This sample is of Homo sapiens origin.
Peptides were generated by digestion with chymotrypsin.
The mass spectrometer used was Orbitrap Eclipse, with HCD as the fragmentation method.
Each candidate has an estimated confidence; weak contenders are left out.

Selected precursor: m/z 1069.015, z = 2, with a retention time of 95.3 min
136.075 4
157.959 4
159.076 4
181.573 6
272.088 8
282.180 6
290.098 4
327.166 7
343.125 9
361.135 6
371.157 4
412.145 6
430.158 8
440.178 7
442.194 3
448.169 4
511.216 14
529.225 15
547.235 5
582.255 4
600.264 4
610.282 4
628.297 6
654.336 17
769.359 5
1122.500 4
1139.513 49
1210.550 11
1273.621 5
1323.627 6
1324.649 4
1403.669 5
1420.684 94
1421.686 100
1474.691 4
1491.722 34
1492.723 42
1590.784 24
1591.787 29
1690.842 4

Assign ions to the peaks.
654.336 [y5], 769.359 [y6], 1139.513 [y10], 1210.550 [y11], 1323.627 [y12], 1420.684 [y13], 1491.722 [y14], 1590.784 [y15], 290.098 [b3], 361.135 [b4], 448.169 [b5], 547.235 [b6], 1403.669 [y13-NH3], 1474.691 [y14-NH3], 272.088 [b3-H2O], 343.125 [b4-H2O], 430.158 [b5-H2O], 529.225 [b6-H2O], 628.297 [b7-H2O], 159.076 [SA internal], 282.180 [APL internal], 371.157 [PGSE internal], 1421.686 [y13 isotope], 1492.723 [y14 isotope], 1591.787 [y15 isotope]

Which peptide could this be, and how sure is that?
SDSASVVAPLAPGSEDNFARF
Confidence in the match: confident
Other possibilities: nothing close